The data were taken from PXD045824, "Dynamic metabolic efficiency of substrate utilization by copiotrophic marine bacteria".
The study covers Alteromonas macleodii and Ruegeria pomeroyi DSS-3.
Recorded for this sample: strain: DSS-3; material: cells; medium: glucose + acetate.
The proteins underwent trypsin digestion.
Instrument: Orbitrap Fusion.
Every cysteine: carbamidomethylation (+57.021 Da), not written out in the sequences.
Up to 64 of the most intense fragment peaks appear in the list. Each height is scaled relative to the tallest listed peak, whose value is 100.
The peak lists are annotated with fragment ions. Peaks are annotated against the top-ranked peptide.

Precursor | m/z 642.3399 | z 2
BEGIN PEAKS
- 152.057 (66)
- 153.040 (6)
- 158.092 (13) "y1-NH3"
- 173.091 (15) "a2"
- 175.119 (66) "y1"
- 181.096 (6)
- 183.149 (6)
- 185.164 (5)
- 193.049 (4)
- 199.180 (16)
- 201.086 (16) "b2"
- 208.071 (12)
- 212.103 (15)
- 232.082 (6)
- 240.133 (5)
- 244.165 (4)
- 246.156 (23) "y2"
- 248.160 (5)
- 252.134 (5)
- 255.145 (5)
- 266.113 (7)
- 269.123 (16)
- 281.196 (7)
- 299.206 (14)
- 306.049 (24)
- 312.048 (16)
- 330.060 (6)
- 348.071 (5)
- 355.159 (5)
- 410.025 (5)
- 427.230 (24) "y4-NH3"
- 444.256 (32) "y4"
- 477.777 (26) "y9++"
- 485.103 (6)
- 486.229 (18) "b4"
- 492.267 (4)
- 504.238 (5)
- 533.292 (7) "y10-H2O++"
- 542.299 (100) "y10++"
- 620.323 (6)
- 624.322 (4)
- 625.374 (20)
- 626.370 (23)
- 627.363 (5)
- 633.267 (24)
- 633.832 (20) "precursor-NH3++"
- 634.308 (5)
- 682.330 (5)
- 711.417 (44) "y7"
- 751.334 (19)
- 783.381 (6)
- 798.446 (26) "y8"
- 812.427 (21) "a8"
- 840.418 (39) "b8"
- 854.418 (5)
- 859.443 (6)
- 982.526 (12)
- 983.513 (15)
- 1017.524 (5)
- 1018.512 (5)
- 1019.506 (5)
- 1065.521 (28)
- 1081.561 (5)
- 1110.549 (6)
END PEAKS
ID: AEERSPGIPTAR
ID confidence: almost certain
Modifications: none | Monoisotopic mass: 1282.6630 Da | Bonds covered: 7 of 11 | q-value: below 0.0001 | Taxon: Ruegeria pomeroyi | Neutral mass: 1282.665 Da